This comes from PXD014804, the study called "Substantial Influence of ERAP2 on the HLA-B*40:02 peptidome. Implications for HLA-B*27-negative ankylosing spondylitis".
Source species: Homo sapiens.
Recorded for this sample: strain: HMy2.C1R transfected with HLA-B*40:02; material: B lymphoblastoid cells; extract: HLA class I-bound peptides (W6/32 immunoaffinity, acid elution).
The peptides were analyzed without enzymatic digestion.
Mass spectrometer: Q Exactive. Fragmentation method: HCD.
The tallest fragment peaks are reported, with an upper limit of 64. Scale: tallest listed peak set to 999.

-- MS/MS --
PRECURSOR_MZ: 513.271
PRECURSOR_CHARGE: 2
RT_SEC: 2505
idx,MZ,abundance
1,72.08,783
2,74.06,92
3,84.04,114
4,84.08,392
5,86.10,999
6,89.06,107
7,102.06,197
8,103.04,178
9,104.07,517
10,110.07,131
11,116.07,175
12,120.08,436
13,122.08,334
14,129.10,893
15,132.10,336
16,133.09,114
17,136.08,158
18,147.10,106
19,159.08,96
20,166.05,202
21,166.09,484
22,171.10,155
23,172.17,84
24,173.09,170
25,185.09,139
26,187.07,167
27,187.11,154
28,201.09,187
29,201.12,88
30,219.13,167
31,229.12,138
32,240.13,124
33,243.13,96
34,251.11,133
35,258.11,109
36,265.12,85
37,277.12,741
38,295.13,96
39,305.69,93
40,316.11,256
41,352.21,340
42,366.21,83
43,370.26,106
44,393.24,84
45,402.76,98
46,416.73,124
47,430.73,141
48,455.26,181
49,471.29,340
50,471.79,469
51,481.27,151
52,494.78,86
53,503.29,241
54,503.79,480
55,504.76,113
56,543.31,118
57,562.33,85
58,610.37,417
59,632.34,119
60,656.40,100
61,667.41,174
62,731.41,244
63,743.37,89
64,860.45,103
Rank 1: KEKM[+15.9949]VVEF (0.90)
Share of listed intensity explained: 31% | Bond coverage: 3 of 7 | Protein: V-type proton ATPase subunit d 1 (ATP6V0D1, P61421) | Taxon: Homo sapiens | Precursor neutral mass: 1024.527 Da
Fragment annotation:
imm V: 72.08
imm E-H2O: 84.04
imm K-NH3: 84.08
imm E: 102.06
imm F: 120.08
y1: 166.09
b2-H2O: 240.13
y2-H2O: 277.12
y2: 295.13
b6^2: 366.21
b7^2: 430.73
prec-CH4SO^2: 481.27
prec-NH3^2: 504.76
b5: 632.34
b6-CH4SO: 667.41
b6: 731.41
b7: 860.45